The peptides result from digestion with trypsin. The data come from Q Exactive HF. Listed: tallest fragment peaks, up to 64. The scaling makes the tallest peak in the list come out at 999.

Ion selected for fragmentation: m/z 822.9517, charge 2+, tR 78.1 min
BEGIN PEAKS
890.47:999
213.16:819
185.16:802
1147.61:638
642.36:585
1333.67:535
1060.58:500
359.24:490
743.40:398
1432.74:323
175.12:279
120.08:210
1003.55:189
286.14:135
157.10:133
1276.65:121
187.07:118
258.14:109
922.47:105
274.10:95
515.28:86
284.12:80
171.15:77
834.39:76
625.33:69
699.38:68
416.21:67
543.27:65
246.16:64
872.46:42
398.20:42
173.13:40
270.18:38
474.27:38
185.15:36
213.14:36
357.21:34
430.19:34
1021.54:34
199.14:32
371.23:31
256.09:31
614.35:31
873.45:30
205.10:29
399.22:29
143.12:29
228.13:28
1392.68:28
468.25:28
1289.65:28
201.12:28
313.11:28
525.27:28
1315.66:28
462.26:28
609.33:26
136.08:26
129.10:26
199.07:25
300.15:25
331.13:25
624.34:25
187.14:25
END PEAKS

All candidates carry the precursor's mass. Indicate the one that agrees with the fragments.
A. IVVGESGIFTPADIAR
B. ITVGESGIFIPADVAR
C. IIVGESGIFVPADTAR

The answer is A, IVVGESGIFTPADIAR.

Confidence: 99%
Fragment ions: 175.12 = y1+ +R, 246.16 = y2+ +A, 359.24 = y3+ +I, 474.27 = y4+ +D, 743.40 = y7+ +TPA, 890.47 = y8+ +F, 1060.58 = y10+ +GI, 1147.61 = y11+ +S, 1276.65 = y12+ +E, 1333.67 = y13+ +G, 1432.74 = y14+ +V, 213.16 = b2+ +IV, 1003.55 = b10+, 625.33 = y6-NH3+, 872.46 = y8-H2O+, 873.45 = y8-NH3+, 1315.66 = y13-H2O+, 624.34 = b7-H2O+, 185.16 = a2+, 129.10 = VG-CO internal, 157.10 = VG internal, 171.15 = VV-CO internal, 187.07 = GE internal, 199.14 = VV internal, 256.09 = GES-H2O internal, 258.14 = SGI internal, 274.10 = GES internal, 284.12 = PAD internal, 286.14 = VGE internal, 300.15 = ADI internal, 331.13 = GESG internal, 468.25 = PADIA internal, 120.08 = Imm-F
Probably co-isolated: FGIGMNTDHTLEEVGQQFSVTR, charge 3, m/z 822.73; its peaks: 205.10 = b2+, 462.26 = y4+, 609.33 = y5+, 922.47 = y8+, 1021.54 = y9+